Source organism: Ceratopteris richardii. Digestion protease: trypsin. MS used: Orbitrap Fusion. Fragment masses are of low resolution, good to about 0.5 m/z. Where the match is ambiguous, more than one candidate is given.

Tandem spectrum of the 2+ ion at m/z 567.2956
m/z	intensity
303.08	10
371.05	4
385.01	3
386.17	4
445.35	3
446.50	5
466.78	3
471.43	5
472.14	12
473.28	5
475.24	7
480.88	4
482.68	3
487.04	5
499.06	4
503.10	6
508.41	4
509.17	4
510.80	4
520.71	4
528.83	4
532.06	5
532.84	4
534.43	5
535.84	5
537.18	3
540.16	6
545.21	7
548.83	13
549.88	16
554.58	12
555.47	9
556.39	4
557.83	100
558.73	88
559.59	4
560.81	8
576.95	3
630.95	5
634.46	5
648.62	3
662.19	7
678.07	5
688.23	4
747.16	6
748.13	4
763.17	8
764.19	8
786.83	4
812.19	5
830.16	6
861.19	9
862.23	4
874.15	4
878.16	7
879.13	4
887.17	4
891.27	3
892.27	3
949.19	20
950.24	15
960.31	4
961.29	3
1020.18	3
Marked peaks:
m/z 371.05: b4
m/z 472.14: y4
m/z 473.28: y4 M+1
m/z 557.83: p-H2O++
m/z 662.19: b6
m/z 763.17: y6
m/z 861.19: y7-NH3
m/z 862.23: y7-NH3 M+1
m/z 874.15: b8
m/z 949.19: y8
m/z 950.24: y8 M+1
Putative peptide: LAADYQPDIK [firm, 99%]
Modifications: none
Calculated monoisotopic mass: 1132.5764 Da
Precursor error: +0.2 ppm
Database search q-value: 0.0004
Species: Ceratopteris richardii